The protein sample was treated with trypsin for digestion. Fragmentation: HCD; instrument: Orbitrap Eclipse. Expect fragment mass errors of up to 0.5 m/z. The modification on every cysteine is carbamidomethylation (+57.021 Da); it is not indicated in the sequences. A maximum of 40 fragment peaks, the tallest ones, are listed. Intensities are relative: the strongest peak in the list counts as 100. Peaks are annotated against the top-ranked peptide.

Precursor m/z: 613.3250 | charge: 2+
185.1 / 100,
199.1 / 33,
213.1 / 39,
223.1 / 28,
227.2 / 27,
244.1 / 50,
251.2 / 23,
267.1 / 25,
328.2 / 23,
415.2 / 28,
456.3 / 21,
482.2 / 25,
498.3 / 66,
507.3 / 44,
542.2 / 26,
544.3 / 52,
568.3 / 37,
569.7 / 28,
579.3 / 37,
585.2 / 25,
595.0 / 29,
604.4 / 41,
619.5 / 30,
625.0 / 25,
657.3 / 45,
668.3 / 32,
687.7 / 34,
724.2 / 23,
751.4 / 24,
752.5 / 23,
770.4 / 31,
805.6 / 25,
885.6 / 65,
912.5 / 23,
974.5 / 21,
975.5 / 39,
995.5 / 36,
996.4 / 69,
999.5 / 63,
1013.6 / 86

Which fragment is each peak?
328.2 = y3 | 415.2 = y4 | 544.3 = y5 | 657.3 = y6 | 770.4 = y7 | 885.6 = y8 | 1013.6 = y9 | 507.3 = y9²⁺ | 213.1 = b2 | 456.3 = b4 | 185.1 = a2 | 604.4 = parent-H2O²⁺

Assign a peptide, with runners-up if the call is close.
LVQDLLESHTA
Probability: 99%
Also possible: none